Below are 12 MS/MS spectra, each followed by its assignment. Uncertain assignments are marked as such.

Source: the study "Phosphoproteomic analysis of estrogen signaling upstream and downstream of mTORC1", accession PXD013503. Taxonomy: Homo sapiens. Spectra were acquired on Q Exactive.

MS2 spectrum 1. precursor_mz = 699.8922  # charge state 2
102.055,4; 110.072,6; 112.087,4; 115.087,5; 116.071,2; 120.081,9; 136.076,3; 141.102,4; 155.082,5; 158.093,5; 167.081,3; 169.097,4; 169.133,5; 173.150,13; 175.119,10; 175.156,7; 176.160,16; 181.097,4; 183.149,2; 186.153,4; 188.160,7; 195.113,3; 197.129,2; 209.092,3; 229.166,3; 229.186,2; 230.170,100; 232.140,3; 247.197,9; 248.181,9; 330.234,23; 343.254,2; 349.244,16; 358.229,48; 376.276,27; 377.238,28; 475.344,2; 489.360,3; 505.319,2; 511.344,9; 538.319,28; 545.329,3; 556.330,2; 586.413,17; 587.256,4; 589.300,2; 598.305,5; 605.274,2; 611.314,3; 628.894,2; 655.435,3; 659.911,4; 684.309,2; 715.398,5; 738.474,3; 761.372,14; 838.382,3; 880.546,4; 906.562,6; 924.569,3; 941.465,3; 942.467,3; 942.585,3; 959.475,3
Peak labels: 376.28 y1, 489.36 y2, 586.41 y3, 377.24 b1, 545.33 b3, 655.44 y4-H3PO4, 924.57 y7-H3PO4, 715.40 b5-H3PO4, 349.24 a1, 120.08 F immonium, 230.17 whole tag
Sequence: [TMT6plex]-FPATS[Phospho]PLK[TMT6plex] [0.90]; or [TMT6plex]-FPAT[Phospho]SPLK[TMT6plex] [0.05]
These differ only in where the modification sits.
Elemental formula: C57[13C]8H106N11[15N]2O18P | Theoretical neutral mass: 1397.7725 Da | Matched intensity: 39% | Bond coverage: 5 of 7 | Order not fixed by the main ion series: P2-A3, T4-S5

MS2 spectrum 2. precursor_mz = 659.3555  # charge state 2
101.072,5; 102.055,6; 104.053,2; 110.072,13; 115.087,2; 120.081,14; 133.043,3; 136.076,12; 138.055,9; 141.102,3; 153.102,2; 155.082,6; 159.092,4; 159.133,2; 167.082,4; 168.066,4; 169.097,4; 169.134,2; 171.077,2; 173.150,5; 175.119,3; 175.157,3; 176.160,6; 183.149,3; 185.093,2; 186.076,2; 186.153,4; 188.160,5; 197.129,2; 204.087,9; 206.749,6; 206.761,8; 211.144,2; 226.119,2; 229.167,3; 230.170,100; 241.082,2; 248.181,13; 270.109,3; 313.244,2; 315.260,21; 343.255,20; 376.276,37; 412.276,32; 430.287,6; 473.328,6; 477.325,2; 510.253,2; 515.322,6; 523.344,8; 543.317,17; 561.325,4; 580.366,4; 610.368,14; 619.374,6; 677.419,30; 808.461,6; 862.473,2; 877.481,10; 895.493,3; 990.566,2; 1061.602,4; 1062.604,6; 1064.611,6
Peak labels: 376.28 y1, 523.34 y2, 580.37 y3, 677.42 y4, 808.46 y5, 343.26 b1, 510.25 b2, 877.48 y6-H3PO4, 412.28 b2-H3PO4, 543.32 b3-H3PO4, 315.26 a1, 610.37 parent-H3PO4^2+, 155.08 int(PG), 104.05 M immonium, 120.08 F immonium, 230.17 whole tag
Sequence: [TMT6plex]-IS[Phospho]MPGFK[TMT6plex] [0.99]
Elemental formula: C52[13C]8H99N10[15N]2O16PS | Theoretical neutral mass: 1316.6969 Da | Matched intensity: 60% | Bond coverage: 6 of 6 | Order not fixed by the main ion series: none

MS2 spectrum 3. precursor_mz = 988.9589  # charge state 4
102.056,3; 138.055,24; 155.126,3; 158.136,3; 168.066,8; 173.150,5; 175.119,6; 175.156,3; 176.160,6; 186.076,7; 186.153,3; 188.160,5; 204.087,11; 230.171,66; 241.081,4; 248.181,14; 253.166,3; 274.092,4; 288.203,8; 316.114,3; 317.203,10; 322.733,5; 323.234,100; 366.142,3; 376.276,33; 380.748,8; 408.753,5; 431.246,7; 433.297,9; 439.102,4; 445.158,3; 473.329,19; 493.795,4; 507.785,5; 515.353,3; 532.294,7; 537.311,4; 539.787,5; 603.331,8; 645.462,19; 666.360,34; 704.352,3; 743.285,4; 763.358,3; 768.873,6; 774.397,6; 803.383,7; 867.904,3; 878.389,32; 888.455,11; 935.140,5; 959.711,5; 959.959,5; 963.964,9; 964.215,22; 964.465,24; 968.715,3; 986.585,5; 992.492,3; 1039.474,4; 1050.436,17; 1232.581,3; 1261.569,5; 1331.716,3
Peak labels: no ion series assigned
Sequence: unassigned

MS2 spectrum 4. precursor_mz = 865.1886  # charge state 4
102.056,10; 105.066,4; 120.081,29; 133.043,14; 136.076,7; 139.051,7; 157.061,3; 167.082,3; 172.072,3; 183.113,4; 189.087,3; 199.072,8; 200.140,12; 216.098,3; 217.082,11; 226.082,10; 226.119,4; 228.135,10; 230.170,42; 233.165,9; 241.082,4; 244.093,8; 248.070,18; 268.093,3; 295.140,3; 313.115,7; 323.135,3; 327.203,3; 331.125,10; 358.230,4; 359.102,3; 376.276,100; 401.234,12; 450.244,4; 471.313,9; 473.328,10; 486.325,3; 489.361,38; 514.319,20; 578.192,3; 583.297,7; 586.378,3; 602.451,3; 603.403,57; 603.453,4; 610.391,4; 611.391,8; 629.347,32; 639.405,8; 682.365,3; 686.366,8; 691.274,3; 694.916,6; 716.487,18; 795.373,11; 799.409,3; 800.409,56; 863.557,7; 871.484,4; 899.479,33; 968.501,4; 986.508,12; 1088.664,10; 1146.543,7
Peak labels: no ion series assigned
Sequence: no peptide assigned

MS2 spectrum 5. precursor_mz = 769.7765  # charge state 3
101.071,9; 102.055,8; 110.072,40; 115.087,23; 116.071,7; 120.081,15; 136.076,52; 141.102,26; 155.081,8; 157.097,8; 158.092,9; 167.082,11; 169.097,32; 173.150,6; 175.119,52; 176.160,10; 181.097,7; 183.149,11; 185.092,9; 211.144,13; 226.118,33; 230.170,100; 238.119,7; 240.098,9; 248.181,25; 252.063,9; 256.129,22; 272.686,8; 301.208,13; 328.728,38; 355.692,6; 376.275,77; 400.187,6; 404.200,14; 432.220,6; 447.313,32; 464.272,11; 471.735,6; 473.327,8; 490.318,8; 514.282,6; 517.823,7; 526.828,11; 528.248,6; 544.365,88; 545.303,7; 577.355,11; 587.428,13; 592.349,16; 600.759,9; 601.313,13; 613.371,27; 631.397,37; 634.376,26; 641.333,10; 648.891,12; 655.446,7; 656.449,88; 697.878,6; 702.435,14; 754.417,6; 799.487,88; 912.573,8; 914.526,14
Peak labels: no ion series assigned
Sequence: unknown

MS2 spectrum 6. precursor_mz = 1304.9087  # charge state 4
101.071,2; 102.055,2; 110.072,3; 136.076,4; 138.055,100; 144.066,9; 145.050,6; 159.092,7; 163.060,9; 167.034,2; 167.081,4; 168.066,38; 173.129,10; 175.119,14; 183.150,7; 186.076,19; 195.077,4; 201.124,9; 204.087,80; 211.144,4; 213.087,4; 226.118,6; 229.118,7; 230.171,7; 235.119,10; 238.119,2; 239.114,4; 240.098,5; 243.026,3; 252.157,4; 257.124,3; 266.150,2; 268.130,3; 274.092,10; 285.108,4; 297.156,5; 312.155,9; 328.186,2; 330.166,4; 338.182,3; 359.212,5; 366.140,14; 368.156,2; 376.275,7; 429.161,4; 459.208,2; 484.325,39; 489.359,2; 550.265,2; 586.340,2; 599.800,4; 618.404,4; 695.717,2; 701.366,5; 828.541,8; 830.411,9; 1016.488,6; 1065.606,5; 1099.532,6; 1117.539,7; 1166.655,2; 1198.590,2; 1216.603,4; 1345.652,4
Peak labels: no ion series assigned
Sequence: none found

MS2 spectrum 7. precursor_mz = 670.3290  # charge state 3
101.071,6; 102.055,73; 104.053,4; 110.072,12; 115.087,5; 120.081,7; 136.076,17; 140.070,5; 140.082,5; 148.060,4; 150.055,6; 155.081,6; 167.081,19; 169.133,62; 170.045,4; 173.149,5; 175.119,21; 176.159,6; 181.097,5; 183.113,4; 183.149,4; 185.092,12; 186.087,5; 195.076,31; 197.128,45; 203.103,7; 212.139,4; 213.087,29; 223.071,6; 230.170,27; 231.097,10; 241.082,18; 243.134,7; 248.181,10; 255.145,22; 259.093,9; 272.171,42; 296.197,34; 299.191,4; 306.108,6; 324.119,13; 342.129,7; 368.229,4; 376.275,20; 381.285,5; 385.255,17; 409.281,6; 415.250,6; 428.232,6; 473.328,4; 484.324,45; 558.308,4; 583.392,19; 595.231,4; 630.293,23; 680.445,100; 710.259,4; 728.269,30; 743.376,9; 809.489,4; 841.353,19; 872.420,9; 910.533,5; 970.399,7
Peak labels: 175.12 y1, 272.17 y2, 385.26 y3, 484.32 y4, 583.39 y5, 680.45 y6, 809.49 y7, 910.53 y8, 728.27 b4, 841.35 b5, 970.40 b6, 255.15 y2-NH3, 368.23 y3-NH3, 428.23 b2-H3PO4, 595.23 b3-H2O, 630.29 b4-H3PO4, 710.26 b4-H2O, 743.38 b5-H3PO4, 872.42 b6-H3PO4, 169.13 int(PV-CO), 197.13 int(PV), 203.10 int(ET-CO), 213.09 int(ET-H2O), 231.10 int(ET), 241.08 int(EE-H2O), 243.13 int(LE), 259.09 int(EE), 296.20 int(PVV), 409.28 int(PVVI), 102.06 E immonium, 230.17 whole tag
Sequence: [TMT6plex]-S[Phospho]ESDLEETEPVVIPR [0.90]; or [TMT6plex]-SES[Phospho]DLEETEPVVIPR [0.05]
These differ only in where the modification sits.
Elemental formula: C80[13C]4H139N19[15N]O34P | Theoretical neutral mass: 2007.9605 Da | Matched intensity: 73% | Bond coverage: 11 of 14 | Order not fixed by the main ion series: S1-D4

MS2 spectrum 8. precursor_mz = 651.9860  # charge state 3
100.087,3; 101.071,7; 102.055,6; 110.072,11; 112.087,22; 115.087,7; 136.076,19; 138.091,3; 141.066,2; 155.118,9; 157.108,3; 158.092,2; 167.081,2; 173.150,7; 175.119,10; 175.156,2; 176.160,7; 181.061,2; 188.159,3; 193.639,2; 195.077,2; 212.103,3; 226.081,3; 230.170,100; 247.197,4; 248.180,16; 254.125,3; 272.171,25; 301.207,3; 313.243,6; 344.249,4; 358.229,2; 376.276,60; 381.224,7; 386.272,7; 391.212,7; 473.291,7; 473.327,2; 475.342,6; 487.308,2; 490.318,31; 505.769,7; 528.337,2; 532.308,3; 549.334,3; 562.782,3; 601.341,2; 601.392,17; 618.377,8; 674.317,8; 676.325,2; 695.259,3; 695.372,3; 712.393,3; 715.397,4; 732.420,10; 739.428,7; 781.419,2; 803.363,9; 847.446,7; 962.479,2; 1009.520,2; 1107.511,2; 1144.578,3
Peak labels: 376.28 y1, 490.32 y2, 618.38 y3, 732.42 y4, 847.45 y5, 962.48 y6, 386.27 b1, 193.64 b1^2+, 549.33 b2, 712.39 b3, 1107.51 b6, 473.29 y2-NH3, 715.40 y4-NH3, 1144.58 y8-H3PO4, 532.31 b2-NH3, 695.37 b3-NH3, 781.42 b4-H3PO4, 391.21 b4-H3PO4^2+, 562.78 b7-H3PO4^2+, 101.07 Q immonium, 112.09 R-NH3 immonium, 136.08 Y immonium, 230.17 whole tag
Sequence: [TMT6plex]-RYYS[Phospho]IDDNQNK[TMT6plex] [0.99]
Elemental formula: C76[13C]8H131N20[15N]2O29P | Theoretical neutral mass: 1952.9399 Da | Matched intensity: 58% | Bond coverage: 9 of 10 | Order not fixed by the main ion series: S4-I5

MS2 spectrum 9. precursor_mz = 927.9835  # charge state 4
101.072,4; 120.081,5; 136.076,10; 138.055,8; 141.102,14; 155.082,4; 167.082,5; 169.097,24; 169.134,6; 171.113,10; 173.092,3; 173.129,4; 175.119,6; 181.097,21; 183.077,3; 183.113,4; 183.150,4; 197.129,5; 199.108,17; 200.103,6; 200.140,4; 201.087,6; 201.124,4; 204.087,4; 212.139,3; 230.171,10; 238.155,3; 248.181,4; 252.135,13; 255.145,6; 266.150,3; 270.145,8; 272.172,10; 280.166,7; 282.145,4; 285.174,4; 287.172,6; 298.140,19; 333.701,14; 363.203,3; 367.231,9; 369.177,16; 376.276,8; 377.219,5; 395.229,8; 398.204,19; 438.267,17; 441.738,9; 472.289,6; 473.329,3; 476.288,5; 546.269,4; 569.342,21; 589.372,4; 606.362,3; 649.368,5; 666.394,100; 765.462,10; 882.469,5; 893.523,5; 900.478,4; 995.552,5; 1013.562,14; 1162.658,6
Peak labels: no ion series assigned
Sequence: no reliable match

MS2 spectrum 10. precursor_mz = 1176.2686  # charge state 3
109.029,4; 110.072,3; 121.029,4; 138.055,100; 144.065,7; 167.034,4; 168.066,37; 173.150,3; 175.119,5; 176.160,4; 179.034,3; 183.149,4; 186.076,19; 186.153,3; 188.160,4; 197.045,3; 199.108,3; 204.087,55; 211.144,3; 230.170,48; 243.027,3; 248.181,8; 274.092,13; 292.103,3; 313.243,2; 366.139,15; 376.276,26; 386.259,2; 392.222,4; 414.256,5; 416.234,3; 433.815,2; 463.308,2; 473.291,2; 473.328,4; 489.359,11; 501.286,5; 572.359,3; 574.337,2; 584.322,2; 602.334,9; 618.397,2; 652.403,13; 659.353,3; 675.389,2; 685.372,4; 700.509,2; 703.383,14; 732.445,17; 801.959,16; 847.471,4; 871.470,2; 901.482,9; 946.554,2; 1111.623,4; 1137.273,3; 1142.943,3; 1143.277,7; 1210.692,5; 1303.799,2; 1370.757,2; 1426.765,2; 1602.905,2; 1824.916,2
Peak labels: no ion series assigned
Sequence: unassigned

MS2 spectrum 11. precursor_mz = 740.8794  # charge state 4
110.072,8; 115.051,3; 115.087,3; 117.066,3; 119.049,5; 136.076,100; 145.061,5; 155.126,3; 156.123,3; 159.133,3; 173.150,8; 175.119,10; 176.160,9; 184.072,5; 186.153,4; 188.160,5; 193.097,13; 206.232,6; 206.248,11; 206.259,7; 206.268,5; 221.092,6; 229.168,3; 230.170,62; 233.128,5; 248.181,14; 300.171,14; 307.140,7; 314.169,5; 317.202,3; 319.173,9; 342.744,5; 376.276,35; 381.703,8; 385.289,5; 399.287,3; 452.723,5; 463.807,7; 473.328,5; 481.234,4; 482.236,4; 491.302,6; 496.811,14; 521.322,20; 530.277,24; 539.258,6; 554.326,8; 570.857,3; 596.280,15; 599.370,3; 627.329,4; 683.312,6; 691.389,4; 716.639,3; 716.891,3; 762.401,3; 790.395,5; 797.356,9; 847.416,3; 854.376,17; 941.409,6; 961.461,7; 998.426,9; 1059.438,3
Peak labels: 376.28 y1, 491.30 y2, 496.81 y5^2+, 554.33 y6^2+, 342.74 b2^2+, 399.29 b3^2+, 463.81 b4^2+, 521.32 b5^2+, 570.86 b6^2+, 599.37 b7^2+, 691.39 b9-H3PO4^2+, 230.17 whole tag
Sequence: [TMT6plex]-PK[TMT6plex]IEDVGS[Phospho]DEEDDSGK[TMT6plex]DK[TMT6plex] selected as M+1 [0.99]
Elemental formula: C111[13C]16H208N25[15N]4O48P | Theoretical neutral mass: 2958.4882 Da | Matched intensity: 28% | Bond coverage: 10 of 17 | Order not fixed by the main ion series: P1-K2, S8-D12, S14-K16

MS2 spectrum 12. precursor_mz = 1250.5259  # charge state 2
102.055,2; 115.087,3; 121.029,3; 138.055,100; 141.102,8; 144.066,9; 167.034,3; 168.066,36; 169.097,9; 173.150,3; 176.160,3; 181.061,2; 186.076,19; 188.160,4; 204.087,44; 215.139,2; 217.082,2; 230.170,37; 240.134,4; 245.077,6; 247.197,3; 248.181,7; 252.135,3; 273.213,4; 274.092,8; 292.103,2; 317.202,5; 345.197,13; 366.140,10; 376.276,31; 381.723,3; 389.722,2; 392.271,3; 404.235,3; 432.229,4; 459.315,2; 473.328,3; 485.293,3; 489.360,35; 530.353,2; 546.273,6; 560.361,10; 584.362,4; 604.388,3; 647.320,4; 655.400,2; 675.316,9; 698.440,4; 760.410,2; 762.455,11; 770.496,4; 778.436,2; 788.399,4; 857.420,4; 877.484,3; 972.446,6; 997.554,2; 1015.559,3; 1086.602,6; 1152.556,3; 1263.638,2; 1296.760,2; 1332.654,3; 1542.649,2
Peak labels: 376.28 y1, 489.36 y2, 604.39 y3, 762.46 y5, 877.48 y6, 1263.64 y10, 345.20 b1, 432.23 b2, 546.27 b3, 675.32 b4, 788.40 b5, 1332.65 y11-H3PO4, 857.42 b6-H3PO4, 972.45 b7-H3PO4, 317.20 a1, 404.24 a2, 647.32 a4, 760.41 a5, 102.06 E immonium, 230.17 whole tag
Sequence: [TMT6plex]-DSNELS[Phospho]DS[Phospho]AGEEDSADLK[TMT6plex] [0.99]
Elemental formula: C89[13C]8H158N22[15N]2O48P2 | Theoretical neutral mass: 2499.0345 Da | Matched intensity: 34% | Bond coverage: 11 of 17 | Order not fixed by the main ion series: S6-S8, A9-E12, S14-A15